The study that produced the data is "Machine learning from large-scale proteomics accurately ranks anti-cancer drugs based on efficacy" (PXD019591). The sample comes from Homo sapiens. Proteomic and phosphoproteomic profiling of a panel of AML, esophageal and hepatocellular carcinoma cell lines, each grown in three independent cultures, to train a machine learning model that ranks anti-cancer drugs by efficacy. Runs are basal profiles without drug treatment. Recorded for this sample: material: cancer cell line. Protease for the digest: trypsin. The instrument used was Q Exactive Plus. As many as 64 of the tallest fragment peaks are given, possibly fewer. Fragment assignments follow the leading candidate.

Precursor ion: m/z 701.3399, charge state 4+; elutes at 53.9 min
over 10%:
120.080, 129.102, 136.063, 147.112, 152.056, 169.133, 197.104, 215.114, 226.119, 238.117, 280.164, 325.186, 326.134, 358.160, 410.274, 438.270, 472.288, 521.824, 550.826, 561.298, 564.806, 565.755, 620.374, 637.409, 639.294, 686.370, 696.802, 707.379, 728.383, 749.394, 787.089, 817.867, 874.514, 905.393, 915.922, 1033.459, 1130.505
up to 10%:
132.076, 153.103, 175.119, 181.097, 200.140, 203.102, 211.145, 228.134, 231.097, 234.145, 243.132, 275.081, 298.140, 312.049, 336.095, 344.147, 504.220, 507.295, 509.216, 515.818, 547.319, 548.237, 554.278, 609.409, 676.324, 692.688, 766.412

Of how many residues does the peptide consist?
It has 24 residues.

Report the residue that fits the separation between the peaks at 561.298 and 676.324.
Subtraction gives 115.026, which matches the residue mass of aspartate (D) (115.027).

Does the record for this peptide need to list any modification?
Yes. Modification entry: phosphorylation on T9.

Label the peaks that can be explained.
y1 = 175.119, y4 = 561.298, y5 = 676.324, y7 = 905.393, y8 = 1033.459, y9 = 1130.505, y9++ = 565.755, y10++ = 639.294, y11++ = 696.802, y13++ = 817.867, y15++ = 915.922, b2 = 200.140, b4 = 410.274, b6 = 637.409, b3-NH3 = 280.164, b5-NH3 = 507.295, b6-NH3 = 620.374, b9-H3PO4 = 874.514, a6 = 609.409, internal-PL = 211.145, internal-PQ = 226.119, internal-LN = 228.134, internal-LE = 243.132, internal-PLN = 325.186, internal-PGT(ph) = 336.095, internal-LED = 358.160, internal-PLNI = 438.270, internal-PVLED = 554.278, imm F = 120.080

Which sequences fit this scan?
KAPLNIPGT(ph)PVLEDFPQNDDEKER (confidence 0.99)

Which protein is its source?
Condensin complex subunit 2 (NCAPH, Q15003), residues 41 to 64.

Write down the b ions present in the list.
b2, b4 and b6.

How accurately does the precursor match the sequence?
Since the calculated m/z is 701.3391, the error works out to +1.1 ppm.